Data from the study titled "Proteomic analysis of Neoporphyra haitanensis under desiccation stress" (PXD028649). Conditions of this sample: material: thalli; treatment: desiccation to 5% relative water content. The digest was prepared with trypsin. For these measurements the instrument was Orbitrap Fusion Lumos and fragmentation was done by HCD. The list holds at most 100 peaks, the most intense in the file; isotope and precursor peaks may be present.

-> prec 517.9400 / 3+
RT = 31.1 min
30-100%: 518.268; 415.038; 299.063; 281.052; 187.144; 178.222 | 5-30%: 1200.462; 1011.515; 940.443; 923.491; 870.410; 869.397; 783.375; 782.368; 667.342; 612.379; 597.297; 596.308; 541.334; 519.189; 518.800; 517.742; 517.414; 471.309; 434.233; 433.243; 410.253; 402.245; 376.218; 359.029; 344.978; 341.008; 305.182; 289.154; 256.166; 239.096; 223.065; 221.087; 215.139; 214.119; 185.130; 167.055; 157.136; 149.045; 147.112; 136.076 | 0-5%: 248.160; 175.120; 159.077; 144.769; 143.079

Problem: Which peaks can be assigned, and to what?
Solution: 147.112: y1, 248.160: y2, 305.182: y3, 376.218: y4, 433.243: y5, 596.308: y6, 667.342: y7, 782.368: y8, 869.397: y9, 940.443: y10, 215.139: b2, 541.334: b6, 612.379: b7, 187.144: a2, 214.119: int. AAA, 256.166: int. IAA, 136.076: Imm-Y, 783.375: y8 isotope

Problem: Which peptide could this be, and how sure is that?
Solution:
1. TLIAAAAASDAYGAGTK (99%)

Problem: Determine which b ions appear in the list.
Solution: b2, b6 and b7.